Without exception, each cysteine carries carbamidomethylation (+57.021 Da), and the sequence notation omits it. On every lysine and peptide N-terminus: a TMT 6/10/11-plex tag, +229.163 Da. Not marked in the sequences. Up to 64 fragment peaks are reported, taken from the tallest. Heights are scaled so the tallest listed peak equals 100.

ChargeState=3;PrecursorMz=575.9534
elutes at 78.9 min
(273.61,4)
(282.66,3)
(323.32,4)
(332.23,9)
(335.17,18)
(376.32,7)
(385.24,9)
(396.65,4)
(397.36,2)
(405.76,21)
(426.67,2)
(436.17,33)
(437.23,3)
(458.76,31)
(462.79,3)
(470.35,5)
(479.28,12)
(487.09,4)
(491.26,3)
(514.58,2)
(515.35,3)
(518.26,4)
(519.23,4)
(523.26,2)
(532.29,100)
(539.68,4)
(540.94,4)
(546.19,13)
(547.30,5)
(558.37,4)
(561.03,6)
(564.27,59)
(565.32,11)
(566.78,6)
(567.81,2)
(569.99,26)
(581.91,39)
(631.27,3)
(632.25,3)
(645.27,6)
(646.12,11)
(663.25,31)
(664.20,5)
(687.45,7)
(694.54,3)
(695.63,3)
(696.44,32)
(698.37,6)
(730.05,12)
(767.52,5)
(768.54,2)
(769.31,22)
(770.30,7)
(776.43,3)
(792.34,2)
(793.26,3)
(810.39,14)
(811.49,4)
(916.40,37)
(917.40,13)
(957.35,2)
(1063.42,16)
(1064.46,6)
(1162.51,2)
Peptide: MSSYAFFVQTCR
Estimated probability: 90%
Mods: only the fixed ones | Formula: C74[13C]4H117N18[15N]O21S2 | Matched intensity: 84% | Bonds covered: 8 of 11 | Order taken from the database: M1-Y4
Assignments:
| m/z | ion |
|---|---|
| 335.17 | y2+ |
| 436.17 | y3+ |
| 564.27 | y4+ |
| 282.66 | y4++ |
| 663.25 | y5+ |
| 332.23 | y5++ |
| 810.39 | y6+ |
| 405.76 | y6++ |
| 957.35 | y7+ |
| 479.28 | y7++ |
| 698.37 | b4+ |
| 769.31 | b5+ |
| 385.24 | b5++ |
| 916.40 | b6+ |
| 458.76 | b6++ |
| 1063.42 | b7+ |
| 532.29 | b7++ |
| 1162.51 | b8+ |
| 581.91 | b8++ |
| 646.12 | b9++ |
| 696.44 | b10++ |
| 776.43 | b11++ |
| 546.19 | y4-H2O+ |
| 645.27 | y5-H2O+ |
| 792.34 | y6-H2O+ |
| 523.26 | b7-H2O++ |
| 569.99 | precursor-H2O+++ |
| 437.23 | y3+ isotope |
| 547.30 | y4-H2O+ isotope |
| 565.32 | y4+ isotope |
| 664.20 | y5+ isotope |
| 770.30 | b5+ isotope |
| 811.49 | y6+ isotope |
| 917.40 | b6+ isotope |
| 1064.46 | b7+ isotope |

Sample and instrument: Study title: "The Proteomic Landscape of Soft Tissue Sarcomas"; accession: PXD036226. Source species: Homo sapiens. The sample: material: formalin-fixed paraffin-embedded tumour tissue; clinical group: soft tissue sarcoma; mixed: 10 sarcoma patient samples plus pooled reference; fraction: high-pH fraction 04. Proteolysis was carried out with trypsin. The measurements used Orbitrap Fusion Lumos as the mass spectrometer and CID for fragmentation. Fragments were measured at unit resolution, so match them within 0.5 m/z.